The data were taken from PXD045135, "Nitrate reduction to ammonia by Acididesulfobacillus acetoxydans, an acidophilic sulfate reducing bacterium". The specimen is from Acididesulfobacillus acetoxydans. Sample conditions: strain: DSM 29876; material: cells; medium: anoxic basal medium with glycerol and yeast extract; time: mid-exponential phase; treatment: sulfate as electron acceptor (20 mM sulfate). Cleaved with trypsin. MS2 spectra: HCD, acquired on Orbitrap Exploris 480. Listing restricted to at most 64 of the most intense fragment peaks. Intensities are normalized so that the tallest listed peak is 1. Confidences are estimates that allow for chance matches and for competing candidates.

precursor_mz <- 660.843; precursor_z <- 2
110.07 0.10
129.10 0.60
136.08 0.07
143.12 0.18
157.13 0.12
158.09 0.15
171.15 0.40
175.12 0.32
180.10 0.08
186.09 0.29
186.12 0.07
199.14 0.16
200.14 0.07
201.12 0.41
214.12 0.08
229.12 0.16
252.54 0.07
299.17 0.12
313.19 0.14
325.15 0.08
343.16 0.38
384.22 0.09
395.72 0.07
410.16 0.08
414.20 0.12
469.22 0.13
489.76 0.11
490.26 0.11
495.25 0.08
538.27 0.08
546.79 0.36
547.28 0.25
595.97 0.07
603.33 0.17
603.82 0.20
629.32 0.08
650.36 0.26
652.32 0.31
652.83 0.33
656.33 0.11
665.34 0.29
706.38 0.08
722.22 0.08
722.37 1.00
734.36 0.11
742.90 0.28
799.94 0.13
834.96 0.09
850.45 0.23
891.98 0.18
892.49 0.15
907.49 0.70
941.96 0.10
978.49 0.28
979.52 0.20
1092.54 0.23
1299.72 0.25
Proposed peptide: DLNAGKGPVYMR
Confidence: confident, 99%
PTMs: none
Molecular formula: C57H93N17O17S
Calculated monoisotopic mass: 1319.6656 Da
Share of listed intensity explained: 55%
Bond coverage: 9 of 11
From protein: Adenylyl-sulfate reductase (DEACI_0465, A0A8S0XAH9)
Precursor neutral mass: 1319.671 Da
Specificity: one end was not made by the enzyme
Assigned peaks:
m/z 175.12: y_1
m/z 469.22: y_3
m/z 665.34: y_5
m/z 722.37: y_6
m/z 850.45: y_7
m/z 907.49: y_8
m/z 489.76: y_9^2+
m/z 1092.54: y_10
m/z 546.79: y_10^2+
m/z 603.33: y_11^2+
m/z 229.12: b_2
m/z 343.16: b_3
m/z 414.20: b_4
m/z 656.33: b_7
m/z 158.09: y_1-17
m/z 538.27: y_10-17^2+
m/z 325.15: b_3-18
m/z 201.12: a_2
m/z 652.32: p-17^2+
m/z 186.09: int NA
m/z 186.12: int GK
m/z 299.17: int LNA
m/z 136.08: immonium Y
m/z 490.26: y_9^2+ isotope
m/z 652.83: p-17^2+ isotope